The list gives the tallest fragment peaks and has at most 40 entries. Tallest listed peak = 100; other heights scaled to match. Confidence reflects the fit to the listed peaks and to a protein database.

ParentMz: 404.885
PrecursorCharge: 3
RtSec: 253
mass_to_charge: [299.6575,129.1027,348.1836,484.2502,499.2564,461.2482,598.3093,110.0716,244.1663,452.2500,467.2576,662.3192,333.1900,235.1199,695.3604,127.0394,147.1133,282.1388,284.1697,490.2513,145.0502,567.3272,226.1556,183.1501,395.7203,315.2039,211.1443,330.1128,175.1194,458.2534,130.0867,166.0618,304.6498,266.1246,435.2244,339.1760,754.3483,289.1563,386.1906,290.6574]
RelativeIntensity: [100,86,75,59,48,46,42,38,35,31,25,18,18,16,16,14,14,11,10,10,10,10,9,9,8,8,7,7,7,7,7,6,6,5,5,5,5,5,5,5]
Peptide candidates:
1. VKEAM(ox)APK(cm)HK | unlikely
Fragment annotation: 110.07 H immonium | 129.10 y1-H2O+ | 130.09 y1-NH3+ | 147.11 y1+ | 211.14 b2-NH3+ | 284.17 y2+ | 567.33 y4+

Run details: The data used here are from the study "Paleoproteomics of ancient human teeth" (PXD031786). Sampled organism(s): Homo sapiens. The sample: material: ancient tooth. Enzymatic digestion was performed using trypsin. The instrument used was Orbitrap Exploris 480.